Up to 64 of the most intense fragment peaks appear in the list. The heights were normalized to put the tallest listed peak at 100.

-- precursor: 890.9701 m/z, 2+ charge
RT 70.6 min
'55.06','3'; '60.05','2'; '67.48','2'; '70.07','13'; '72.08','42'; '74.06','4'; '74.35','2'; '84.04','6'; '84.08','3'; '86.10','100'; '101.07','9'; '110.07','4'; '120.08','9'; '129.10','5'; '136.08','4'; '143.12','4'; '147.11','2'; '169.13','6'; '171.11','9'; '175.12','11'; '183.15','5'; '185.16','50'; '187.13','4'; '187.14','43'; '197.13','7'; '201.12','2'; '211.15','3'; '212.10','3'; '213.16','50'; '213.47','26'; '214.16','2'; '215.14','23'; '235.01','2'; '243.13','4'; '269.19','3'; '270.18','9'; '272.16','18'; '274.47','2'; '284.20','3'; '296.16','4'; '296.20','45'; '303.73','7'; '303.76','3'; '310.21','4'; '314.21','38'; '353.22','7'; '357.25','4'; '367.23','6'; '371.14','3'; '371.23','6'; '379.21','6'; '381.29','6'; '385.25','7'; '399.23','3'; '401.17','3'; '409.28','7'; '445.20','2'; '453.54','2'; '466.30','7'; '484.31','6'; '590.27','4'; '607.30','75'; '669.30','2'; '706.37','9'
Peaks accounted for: {"175.12": "y1 +R", "379.21": "y3 +GF", "607.30": "y5 +PM", "706.37": "y6 +V", "213.16": "b2 +VI", "314.21": "b3 +T", "484.31": "b5 +IG", "590.27": "y5-NH3", "296.20": "b3-H2O", "409.28": "b4-H2O", "466.30": "b5-H2O", "185.16": "a2", "143.12": "IG-CO internal", "169.13": "VP-CO internal", "171.11": "IG internal", "187.14": "IT-CO internal", "197.13": "VP internal", "215.14": "IT internal", "272.16": "TIG internal", "284.20": "IGL internal", "385.25": "ITIG internal", "399.23": "IGLD internal", "401.17": "GLDD internal", "70.07": "immonium P", "72.08": "immonium V", "74.06": "immonium T", "86.10": "immonium L/I", "120.08": "immonium F"}
Peptide call: VITIGLDDTFVPMGFR
Conf.: 90%
Modifications: none
Elemental formula: C82H129N19O23S
Monoisotopic mass: 1779.9229 Da
Intensity explained: 78%
Backbone bonds with an ion: 7 of 15
Order not fixed by the main ion series: V1-I2, I4-G5, L6-F10, P12-M13, G14-F15

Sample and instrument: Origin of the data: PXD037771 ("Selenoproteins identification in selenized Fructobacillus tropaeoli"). organism=Fructobacillus tropaeoli. Sample conditions: strain: CRL 2034; material: cell-free extract; medium: MRSf; time: 24 h growth; extract: size-exclusion chromatography selenium peak fraction, trypsin digest. The protease here was trypsin. Setup: Q Exactive HF, HCD.